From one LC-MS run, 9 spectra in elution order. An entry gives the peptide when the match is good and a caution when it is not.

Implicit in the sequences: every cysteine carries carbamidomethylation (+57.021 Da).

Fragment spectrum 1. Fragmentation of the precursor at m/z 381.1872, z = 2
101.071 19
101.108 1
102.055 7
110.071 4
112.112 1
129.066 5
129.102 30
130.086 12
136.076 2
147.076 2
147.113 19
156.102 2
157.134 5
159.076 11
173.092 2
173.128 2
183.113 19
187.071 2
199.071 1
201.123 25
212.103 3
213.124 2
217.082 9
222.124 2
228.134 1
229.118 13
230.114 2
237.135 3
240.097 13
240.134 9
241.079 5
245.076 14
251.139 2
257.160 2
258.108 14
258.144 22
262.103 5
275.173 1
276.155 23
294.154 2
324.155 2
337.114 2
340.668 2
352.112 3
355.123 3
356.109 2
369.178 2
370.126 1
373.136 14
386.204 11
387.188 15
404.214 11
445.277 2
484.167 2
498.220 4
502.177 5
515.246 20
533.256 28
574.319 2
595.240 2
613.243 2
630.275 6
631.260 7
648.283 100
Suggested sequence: LDEEAGK
Confidence in the match: 98%
Lower-ranked matches: nothing close
Share of listed intensity explained: 72% | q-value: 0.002 | Protein match: Protein lin-37 homolog (LIN37, Q96GY3)
Explained peaks:
int AG-28 101.071
immonium K 101.108
immonium E 102.055
int AG 129.066
y1-18 129.102
y1-17 130.086
y1 147.113
a2 201.123
int DE-28 217.082
b2 229.118
int EAG-18 240.097
int DE 245.076
y3-18 257.160
int EAG 258.108
y3-17 258.144
y3 275.173
y4-18 386.204
y4-17 387.188
y4 404.214
y5-18 515.246
y5 533.256
y6-18 630.275
y6-17 631.260
y6 648.283

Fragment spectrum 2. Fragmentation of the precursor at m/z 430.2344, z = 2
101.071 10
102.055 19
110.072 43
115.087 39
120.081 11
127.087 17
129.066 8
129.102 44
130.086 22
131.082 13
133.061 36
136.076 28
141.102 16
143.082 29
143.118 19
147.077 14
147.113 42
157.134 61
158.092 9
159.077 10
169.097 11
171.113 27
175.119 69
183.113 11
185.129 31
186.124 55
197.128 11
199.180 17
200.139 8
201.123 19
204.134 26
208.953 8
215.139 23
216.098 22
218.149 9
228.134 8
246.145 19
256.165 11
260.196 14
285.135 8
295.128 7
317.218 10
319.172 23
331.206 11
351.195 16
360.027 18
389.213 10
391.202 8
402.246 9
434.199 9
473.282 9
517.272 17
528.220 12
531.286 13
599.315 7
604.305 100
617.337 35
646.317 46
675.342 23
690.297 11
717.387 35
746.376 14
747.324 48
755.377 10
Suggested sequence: no confident match
Part of the spectrum fits: AIAAVDSGR (2+, m/z 430.23): y1 175.119, b2 185.129, b3 256.165, y3 319.172, y4 434.199, y6 604.305, y7 675.342

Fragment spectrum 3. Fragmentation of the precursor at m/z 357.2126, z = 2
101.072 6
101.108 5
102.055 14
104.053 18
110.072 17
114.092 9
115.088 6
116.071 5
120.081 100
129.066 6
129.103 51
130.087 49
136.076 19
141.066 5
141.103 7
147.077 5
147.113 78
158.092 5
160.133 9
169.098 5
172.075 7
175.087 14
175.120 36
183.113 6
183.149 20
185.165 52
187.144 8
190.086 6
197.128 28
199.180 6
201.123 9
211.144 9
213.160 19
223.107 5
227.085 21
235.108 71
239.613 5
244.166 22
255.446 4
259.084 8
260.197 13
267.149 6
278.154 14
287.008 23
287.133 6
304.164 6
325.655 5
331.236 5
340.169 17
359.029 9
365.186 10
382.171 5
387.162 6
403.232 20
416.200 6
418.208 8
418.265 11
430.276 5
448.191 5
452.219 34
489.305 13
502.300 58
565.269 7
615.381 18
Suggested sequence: none found

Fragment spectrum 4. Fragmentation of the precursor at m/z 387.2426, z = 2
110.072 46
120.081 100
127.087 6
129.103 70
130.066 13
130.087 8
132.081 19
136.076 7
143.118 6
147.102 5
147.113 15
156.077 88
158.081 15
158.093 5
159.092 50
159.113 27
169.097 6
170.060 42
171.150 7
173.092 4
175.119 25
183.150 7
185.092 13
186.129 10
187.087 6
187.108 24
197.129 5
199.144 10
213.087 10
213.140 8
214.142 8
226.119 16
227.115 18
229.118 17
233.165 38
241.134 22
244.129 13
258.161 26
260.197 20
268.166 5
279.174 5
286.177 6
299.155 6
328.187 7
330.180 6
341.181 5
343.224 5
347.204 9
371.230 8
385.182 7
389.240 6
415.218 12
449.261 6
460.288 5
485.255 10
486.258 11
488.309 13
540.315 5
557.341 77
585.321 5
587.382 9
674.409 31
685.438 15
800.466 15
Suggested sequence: VSVVEIK
Confidence in the match: 98%
Lower-ranked matches: nothing close
Share of listed intensity explained: 22%
Explained peaks:
y1-18 129.103
y1-17 130.087
y1 147.113
a2 159.113
b2-18 169.097
b2 187.108
y2 260.197
b3-18 268.166
b3 286.177
y3-18 371.230
y3 389.240
y4 488.309
y5 587.382
y6 674.409

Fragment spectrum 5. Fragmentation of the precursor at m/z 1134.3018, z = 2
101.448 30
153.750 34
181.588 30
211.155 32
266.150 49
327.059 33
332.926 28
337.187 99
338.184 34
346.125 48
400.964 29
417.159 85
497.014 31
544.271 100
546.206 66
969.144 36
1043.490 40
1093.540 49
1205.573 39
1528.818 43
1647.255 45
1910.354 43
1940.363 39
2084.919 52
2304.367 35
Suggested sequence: none found

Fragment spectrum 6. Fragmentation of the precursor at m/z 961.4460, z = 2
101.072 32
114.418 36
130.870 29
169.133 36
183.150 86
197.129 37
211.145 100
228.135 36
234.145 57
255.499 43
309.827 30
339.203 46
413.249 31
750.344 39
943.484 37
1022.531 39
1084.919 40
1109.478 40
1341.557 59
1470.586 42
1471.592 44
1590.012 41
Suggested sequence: no peptide assigned

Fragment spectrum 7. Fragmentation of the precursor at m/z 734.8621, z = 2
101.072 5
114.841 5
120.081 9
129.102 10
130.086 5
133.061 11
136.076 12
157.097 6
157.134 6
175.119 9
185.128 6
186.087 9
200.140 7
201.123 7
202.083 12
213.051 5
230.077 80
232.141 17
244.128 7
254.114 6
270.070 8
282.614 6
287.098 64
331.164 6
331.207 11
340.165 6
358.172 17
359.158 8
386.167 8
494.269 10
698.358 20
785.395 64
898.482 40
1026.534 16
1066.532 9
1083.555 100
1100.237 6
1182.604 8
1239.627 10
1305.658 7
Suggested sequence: NDGVGQISGFYVGR
Confidence in the match: 99%
Lower-ranked matches: nothing close
Share of listed intensity explained: 86% | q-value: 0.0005 | Protein match: Ferroptosis suppressor protein 1 (AIFM2, Q9BRQ8)
Explained peaks:
immonium Q 101.072
immonium F 120.081
int GV-28 129.102
immonium Y 136.076
int GV 157.097
y1 175.119
int GQ 186.087
int IS 201.123
a2 202.083
b2-17 213.051
b2 230.077
y2 232.141
b3-17 270.070
b3 287.098
y3 331.207
a4 358.172
b4 386.167
y4 494.269
y6 698.358
y7 785.395
y8 898.482
y9 1026.534
y10-17 1066.532
y10 1083.555
y11 1182.604
y12 1239.627

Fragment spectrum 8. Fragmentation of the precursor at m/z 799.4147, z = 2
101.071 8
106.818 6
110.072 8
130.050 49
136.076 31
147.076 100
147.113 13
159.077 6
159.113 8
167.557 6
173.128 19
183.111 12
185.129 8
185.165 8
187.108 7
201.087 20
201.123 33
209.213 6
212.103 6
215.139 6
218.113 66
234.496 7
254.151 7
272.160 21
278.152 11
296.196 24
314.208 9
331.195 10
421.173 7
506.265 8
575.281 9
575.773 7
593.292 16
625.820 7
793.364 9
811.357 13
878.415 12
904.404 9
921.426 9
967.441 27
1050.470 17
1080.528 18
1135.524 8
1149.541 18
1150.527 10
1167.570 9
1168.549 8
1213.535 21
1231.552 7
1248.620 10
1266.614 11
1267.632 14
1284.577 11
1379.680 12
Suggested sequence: no reliable match

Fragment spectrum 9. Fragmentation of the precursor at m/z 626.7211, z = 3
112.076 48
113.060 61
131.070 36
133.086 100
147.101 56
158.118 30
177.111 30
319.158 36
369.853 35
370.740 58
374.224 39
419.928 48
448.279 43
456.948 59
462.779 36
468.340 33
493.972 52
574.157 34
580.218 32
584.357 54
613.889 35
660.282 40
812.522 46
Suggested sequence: unidentified

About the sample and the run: Material from Homo sapiens was analysed. The study asks which human colorectal cancer cell surface receptor binds the Fusobacterium nucleatum adhesin RadD. Biotinylated membrane proteins from wild type or radD-deleted F. nucleatum were immobilised on streptavidin resin as bait and incubated with HCT116 cell membrane proteins. The bound proteins were then identified by mass spectrometry. Sample details: strain: HCT116 (prey membrane proteins); material: streptavidin pull-down eluate; genotype: wild type F. nucleatum bait; treatment: bait: biotinylated F. nucleatum membrane proteins. Peptides were generated by digestion with trypsin. Acquired on Q Exactive HF with HCD.